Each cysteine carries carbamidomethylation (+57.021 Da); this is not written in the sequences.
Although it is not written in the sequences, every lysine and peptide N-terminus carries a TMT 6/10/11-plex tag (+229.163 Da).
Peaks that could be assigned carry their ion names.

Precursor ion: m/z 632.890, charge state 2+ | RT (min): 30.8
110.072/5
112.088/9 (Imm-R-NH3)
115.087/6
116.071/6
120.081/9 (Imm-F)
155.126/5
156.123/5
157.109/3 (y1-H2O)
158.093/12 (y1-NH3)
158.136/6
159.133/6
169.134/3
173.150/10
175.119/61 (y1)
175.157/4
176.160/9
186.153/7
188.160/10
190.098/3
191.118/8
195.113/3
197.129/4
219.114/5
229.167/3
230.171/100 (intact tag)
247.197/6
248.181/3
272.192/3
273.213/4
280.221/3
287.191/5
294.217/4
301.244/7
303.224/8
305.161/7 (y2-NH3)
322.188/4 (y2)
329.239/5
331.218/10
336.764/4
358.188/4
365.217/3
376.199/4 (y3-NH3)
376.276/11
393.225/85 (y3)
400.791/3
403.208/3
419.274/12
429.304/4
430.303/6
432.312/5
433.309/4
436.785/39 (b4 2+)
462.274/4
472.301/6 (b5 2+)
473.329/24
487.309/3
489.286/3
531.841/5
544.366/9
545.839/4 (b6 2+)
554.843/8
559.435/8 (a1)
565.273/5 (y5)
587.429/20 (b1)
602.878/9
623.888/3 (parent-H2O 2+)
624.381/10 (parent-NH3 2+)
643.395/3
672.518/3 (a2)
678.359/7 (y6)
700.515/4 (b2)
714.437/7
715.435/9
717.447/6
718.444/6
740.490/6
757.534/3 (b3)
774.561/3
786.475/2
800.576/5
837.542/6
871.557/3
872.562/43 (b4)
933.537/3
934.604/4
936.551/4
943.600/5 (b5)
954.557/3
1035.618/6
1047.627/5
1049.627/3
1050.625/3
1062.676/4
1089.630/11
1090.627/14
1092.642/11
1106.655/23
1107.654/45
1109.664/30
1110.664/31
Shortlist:
- KIGDAFR (confidence 0.90)
Mods: only the fixed ones | Calculated mass: 1263.7705 Da | Share of listed intensity explained: 45% | Bond coverage: 6 of 6 | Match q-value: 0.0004

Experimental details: Material from Mus musculus was analysed. The sample: material: skeletal muscle. Digestion: trypsin. The spectra were recorded on Q Exactive HF.